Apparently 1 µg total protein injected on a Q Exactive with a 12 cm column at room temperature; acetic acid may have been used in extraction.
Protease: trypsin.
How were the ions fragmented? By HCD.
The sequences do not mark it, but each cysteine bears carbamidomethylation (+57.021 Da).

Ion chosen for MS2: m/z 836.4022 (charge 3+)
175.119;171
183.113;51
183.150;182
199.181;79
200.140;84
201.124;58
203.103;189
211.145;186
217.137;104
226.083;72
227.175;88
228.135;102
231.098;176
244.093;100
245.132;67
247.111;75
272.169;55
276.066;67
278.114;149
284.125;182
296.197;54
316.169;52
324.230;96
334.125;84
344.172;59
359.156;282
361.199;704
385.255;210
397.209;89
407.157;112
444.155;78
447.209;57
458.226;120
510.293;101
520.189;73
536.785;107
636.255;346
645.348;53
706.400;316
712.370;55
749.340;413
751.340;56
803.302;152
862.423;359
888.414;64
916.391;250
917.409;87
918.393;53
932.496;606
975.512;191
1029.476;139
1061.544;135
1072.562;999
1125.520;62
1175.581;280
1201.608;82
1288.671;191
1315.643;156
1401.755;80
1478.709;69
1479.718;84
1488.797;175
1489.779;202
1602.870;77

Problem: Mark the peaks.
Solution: y1 (175.119); y2 (361.199); y4 (636.255); y5 (749.340); y6 (862.423); y7 (975.512); y8 (1072.562); y8++ (536.785); y9 (1201.608); y10 (1315.643); y11 (1478.709); b2 (245.132); b4 (520.189); b7 (803.302); b8 (916.391); b9 (1029.476); y2-NH3 (344.172); a2 (217.137); int. PL-CO (183.150); int. LI-CO (199.181); int. PL (211.145); int. NE-H2O (226.083); int. LI (227.175); int. NE (244.093); int. DC (276.066); int. YN (278.114); int. PAD (284.125); int. PLL (324.230); int. PADL (397.209); int. YNE (407.157); int. DCPA (444.155); int. PADLI (510.293); int. PLLICD (712.370); y11 13C (1479.718)

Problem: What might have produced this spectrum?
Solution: IMDCPADLIYNEPLLICDWR (prob. 0.99)
Probably co-isolated: TEQVMMALLSLINEPEPSHPIR [z=3] - b2 (231.098); b3 (359.156); y3 (385.255); b4 (458.226); y6 (706.400); y8 (932.496); y9 (1061.544); y10 (1175.581); y11 (1288.671); y12 (1401.755)